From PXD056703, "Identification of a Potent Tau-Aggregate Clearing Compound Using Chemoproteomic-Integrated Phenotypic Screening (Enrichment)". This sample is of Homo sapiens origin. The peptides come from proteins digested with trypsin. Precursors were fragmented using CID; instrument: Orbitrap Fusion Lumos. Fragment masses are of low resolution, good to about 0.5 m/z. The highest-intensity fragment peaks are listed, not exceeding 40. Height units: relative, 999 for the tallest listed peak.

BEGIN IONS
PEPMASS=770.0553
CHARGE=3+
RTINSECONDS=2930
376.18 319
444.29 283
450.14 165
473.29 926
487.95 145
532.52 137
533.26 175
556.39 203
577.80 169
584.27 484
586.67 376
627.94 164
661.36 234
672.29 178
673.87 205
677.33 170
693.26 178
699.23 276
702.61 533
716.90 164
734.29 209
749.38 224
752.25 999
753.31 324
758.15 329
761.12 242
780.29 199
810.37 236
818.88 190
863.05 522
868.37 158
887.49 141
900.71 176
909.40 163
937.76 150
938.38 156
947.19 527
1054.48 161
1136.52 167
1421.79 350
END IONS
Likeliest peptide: EGAASPAPETPQPTSPETSPK[+229.1629]
Posterior probability: 99%
Theoretical neutral mass: 2307.1433 Da
Mass error: +0.3 ppm
Matched intensity: 51%
Bonds covered: 10 of 20
Protein: Coiled-coil domain-containing protein 9 (CCDC9, Q9Y3X0)
Location: 372-392
Fragment annotation: 376.18 [y(1)], 444.29 [y(6)++], 473.29 [y(2)], 487.95 [y(7)++], 584.27 [b(7)], 586.67 [y(9)++], 661.36 [y(4)], 699.23 [y(11)++], 702.61 [b(15)-H2O++], 810.37 [b(9)], 863.05 [y(14)++], 887.49 [y(6)], 909.40 [b(19)-H2O++], 947.19 [y(16)++], 1136.52 [b(12)], 1421.79 [b(15)]